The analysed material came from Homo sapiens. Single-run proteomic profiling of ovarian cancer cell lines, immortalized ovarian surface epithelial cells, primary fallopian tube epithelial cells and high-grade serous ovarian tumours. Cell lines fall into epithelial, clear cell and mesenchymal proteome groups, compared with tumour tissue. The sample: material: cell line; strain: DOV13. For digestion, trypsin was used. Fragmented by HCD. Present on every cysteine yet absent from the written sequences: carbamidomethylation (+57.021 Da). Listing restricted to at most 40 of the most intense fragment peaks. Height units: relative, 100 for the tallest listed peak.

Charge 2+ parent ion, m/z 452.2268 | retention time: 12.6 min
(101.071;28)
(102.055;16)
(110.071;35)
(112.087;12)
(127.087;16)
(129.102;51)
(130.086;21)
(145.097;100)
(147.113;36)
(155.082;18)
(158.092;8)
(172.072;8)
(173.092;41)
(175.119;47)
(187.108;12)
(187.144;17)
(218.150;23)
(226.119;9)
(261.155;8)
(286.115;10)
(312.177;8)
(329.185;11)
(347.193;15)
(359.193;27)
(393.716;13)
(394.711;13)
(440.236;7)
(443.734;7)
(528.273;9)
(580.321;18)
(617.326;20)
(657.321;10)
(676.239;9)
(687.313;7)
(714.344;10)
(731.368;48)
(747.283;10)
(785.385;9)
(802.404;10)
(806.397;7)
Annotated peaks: y1 at 147.113, y2 at 218.150, y3 at 347.193, y6 at 617.326, y7 at 731.368, y8 at 802.404, b2 at 173.092, y1-H2O at 129.102, y1-NH3 at 130.086, y3-H2O at 329.185, y7-NH3 at 714.344, y8-NH3 at 785.385, b2-H2O at 155.082, a2 at 145.097, NG internal at 172.072, NGN internal at 286.115, E immonium at 102.055
Candidate peptides:
* TANGNVEAK 90%
Calculated mass: 902.4458 Da
Mass error: -7.4 ppm
Share of listed intensity explained: 57%
Cleavages seen: 6 of 8
Neutral mass: 902.439 Da
Order not shown by the fragments: G4-V6